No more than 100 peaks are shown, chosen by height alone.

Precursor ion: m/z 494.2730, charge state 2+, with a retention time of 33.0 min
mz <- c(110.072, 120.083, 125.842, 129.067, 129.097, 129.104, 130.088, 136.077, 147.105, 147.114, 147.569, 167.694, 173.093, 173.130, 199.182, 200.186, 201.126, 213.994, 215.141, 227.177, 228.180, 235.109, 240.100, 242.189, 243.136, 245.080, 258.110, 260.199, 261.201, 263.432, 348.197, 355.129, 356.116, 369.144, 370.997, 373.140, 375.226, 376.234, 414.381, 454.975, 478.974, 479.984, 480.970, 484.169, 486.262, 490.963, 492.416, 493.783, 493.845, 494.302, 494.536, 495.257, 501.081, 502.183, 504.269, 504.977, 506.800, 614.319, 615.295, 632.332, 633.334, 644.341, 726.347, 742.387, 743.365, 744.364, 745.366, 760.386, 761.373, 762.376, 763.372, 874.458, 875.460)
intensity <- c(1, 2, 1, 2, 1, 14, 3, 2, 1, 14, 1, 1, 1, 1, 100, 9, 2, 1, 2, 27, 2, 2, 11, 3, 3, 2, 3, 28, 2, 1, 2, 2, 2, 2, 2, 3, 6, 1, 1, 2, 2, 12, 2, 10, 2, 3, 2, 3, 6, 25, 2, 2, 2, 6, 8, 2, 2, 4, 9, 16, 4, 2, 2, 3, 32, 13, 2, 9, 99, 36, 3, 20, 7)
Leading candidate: LIQ(+0.98)QEDIK - 99%
Calculated monoisotopic mass: 986.5284 Da | Error: +3.1 ppm | Matched intensity: 77% | Neutral mass: 986.531 Da | Stretches of unproven order: none
Peak identities: 129.10 (y1-H2O), 130.09 (y1-NH3), 147.11 (y1), 199.18 (a2), 200.19 (a2 13C), 215.14 (internal IQ(+0.98)-CO), 227.18 (b2), 228.18 (b2 13C), 242.19 (y2-H2O), 243.14 (internal IQ(+0.98)), 245.08 (internal ED), 258.11 (internal Q(+0.98)Q), 260.20 (y2), 261.20 (y2 13C), 355.13 (internal QED-H2O), 373.14 (internal QED), 375.23 (y3), 486.26 (y4-H2O), 502.18 (internal Q(+0.98)QED), 504.27 (y4), 614.32 (y5-H2O), 632.33 (y5), 633.33 (y5 13C), 743.37 (y6-H2O), 744.36 (y6-H2O 13C), 745.37 (y6-H2O 13C2), 761.37 (y6), 762.38 (y6 13C), 763.37 (y6 13C2), 874.46 (y7), 875.46 (y7 13C)

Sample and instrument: Source organism: Homo sapiens. Protease for the digest: trypsin. Fragmentation | HCD.